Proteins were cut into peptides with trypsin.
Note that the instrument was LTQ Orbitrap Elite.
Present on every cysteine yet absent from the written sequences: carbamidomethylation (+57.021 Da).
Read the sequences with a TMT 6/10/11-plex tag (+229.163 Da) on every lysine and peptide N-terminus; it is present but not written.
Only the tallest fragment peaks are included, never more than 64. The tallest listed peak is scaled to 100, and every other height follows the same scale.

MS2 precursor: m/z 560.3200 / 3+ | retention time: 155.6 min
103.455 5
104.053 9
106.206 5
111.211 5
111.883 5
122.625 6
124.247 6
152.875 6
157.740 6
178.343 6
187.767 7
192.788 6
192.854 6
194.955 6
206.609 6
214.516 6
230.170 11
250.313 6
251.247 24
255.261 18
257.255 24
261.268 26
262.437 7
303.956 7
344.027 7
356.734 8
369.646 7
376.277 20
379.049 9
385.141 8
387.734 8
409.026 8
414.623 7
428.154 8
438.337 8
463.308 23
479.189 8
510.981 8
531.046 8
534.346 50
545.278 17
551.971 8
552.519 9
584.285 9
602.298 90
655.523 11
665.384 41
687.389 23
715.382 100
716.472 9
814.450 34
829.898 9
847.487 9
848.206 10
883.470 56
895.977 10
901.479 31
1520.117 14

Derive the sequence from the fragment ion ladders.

Since the precursor at m/z 560.3200 has charge 3+, its neutral mass is 1677.938 Da.

y ladder (C-terminus first), start = water + proton (19.018):
y1 376.277: +357.259 = K(+229.16)
y2 463.308: +87.031 = S
y3 534.346: +71.038 = A
y4 665.384: +131.038 = M
Gap between the last y ion and the whole peptide (MH+): 1013.56 = an unassigned stretch

In the b series, reading runs from the N-terminus and begins at a proton (1.007):
b(n) 545.278: +544.271 = a gap, perhaps E + W, after taking off the terminal +229.16
b(n) 602.298: +57.020 = G
b(n) 715.382: +113.084 = L/I
b(n) 814.450: +99.068 = V
b(n) 901.479: +87.029 = S

b 901.479 plus y 665.384 differs from the neutral mass plus two protons by 113.09 = L/I

Putting the steps together: [544.271 Da]GLVSLMASK. This is not a full sequence. I and L are not distinguished.

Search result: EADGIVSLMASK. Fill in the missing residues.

[TMT6plex]-EAD weighs 544.270, for the gap of 544.271.
Calculated mass 1677.938 Da; observed 1677.938 Da.

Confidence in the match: confident, 99%
Interpreted peaks:
- 376.277: y1
- 463.308: y2
- 534.346: y3
- 665.384: y4
- 545.278: b3
- 602.298: b4
- 715.382: b5
- 814.450: b6
- 901.479: b7
- 847.487: y6-H2O
- 584.285: b4-H2O
- 883.470: b7-H2O
- 687.389: a5
- 104.053: imm M
- 230.170: whole tag